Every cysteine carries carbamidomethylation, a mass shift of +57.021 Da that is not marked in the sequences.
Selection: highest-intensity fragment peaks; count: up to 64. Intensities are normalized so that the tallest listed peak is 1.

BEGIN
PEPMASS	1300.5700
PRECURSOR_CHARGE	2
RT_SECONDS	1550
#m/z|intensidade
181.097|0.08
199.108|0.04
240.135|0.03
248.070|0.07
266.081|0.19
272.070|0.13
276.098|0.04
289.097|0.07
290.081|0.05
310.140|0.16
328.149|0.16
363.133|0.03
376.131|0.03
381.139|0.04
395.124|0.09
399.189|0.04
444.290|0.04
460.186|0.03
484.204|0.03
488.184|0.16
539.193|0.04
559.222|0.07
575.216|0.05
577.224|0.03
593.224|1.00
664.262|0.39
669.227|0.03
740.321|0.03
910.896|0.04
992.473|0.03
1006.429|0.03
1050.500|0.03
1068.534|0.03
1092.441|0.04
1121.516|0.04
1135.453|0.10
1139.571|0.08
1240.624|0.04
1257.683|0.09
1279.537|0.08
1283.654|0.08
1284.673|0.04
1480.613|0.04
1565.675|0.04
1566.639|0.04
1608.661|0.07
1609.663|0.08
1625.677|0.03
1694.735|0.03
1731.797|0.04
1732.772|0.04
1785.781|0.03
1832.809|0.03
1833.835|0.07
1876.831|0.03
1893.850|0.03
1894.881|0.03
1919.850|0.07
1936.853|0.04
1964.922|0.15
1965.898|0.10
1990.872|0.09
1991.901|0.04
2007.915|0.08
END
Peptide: (+43.01)-SYSCQVTHEGSTVEKTVAPTECS
Chance of being right: 0.99
Modifications: carbamylation on the N-terminus; Calculated mass: 2599.1166 Da; Error: +3.4 ppm
Interpreted peaks: 593.224 y5+ | 664.262 y6+ | 266.081 y2+ | 488.184 internal PTEC | 310.140 internal PTE-H2O | 328.149 internal PTE | 272.070 internal EC-H2O | 1135.453 b9+ | 1990.872 b18-NH3+ | 395.124 y3+ | 1609.663 b14+ isotope | 181.097 internal PT-H2O | 2007.915 b18+ | 1608.661 b14+ | 248.070 y2-H2O+ | 289.097 internal CQ | 1919.850 b17-NH3+ | 575.216 y5-H2O+ | 290.081 internal EC | 539.193 internal YSCQ | 276.098 b2-H2O+ | 1731.797 y16+ | 199.108 internal PT | 1936.853 b17+ | 399.189 internal APTE | 381.139 b3+ | 910.896 b16-NH3++ | 1121.516 y10+ | 363.133 b3-H2O+ | 376.131 internal SCQ | 992.473 y9+ | 669.227 b5+ | 740.321 b13++ | 1832.809 y17+

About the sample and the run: The biological source of the sample is Homo sapiens. Peptide fragmentation: HCD.